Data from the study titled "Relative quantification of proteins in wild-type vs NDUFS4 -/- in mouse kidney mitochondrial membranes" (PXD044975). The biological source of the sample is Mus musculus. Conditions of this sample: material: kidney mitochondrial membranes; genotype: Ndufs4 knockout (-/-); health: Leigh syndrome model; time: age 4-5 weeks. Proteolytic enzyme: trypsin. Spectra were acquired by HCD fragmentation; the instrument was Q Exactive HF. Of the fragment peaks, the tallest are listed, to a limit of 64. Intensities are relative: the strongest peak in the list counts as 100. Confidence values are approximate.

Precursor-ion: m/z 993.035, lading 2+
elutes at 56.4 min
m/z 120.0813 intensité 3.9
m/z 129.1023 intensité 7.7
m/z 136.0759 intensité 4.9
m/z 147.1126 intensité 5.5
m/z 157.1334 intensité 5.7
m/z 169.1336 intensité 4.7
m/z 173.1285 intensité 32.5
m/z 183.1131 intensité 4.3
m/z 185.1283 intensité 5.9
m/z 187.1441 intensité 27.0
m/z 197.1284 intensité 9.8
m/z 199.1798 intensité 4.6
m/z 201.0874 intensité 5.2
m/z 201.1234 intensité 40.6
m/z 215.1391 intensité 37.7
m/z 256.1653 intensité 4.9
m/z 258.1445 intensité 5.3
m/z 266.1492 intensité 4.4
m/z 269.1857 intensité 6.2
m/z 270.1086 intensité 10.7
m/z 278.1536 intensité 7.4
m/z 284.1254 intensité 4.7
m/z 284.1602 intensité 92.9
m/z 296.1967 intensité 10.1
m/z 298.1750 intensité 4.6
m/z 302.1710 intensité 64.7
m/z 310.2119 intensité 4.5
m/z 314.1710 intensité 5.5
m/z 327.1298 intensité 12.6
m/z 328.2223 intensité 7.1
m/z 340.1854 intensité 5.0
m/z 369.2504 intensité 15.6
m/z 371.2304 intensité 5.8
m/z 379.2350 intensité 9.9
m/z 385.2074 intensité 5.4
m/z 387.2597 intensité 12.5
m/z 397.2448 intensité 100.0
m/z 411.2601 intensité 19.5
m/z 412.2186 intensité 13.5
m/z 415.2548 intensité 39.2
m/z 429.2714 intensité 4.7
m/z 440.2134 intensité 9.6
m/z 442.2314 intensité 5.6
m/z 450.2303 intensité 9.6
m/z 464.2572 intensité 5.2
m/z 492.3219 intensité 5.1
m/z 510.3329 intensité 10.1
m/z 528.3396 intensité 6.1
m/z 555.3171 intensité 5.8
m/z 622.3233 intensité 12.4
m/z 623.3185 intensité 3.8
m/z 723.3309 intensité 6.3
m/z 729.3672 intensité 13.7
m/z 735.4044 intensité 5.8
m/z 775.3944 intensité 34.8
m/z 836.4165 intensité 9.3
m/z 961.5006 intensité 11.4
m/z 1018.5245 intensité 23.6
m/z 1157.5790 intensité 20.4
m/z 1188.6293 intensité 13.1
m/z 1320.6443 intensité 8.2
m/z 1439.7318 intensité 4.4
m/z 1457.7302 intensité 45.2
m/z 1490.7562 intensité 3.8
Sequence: TVTLIPGDGIGPEISASVMK
Reliability: 99%
Also possible: none found
Modified residues: none | Elemental formula: C87H149N21O29S | Matched intensity: 73% | Backbone bonds with an ion: 12 of 19 | From protein: Isocitrate dehydrogenase [NAD] subunit alpha, mitochondrial (Idh3a, Q9D6R2) | Taxon: Mus musculus | Observed mass: 1984.055 Da | Stretches of unproven order: T1-V2, P6-D8, G9-I10, P12-E13, S15-A16, S17-V18
Peak labels:
129.1023 y1-H2O
147.1126 y1
173.1285 a2
183.1131 b2-H2O
187.1441 internal TL-CO
197.1284 internal TL-H2O
201.1234 b2
215.1391 internal TL
258.1445 internal ASV
270.1086 internal PGD
278.1536 y2
284.1254 internal GPE
284.1602 b3-H2O
302.1710 b3
310.2119 internal TLI-H2O
327.1298 internal PGDG
328.2223 internal TLI
340.1854 internal PEI
387.2597 a4
397.2448 b4-H2O
415.2548 b4
440.2134 internal PGDGI
464.2572 y4
510.3329 b5-H2O
528.3396 b5
622.3233 y6
729.3672 y15^2
735.4044 y7
961.5006 y9
1018.5245 y10
1188.6293 y12
1439.7318 y15-H2O
1457.7302 y15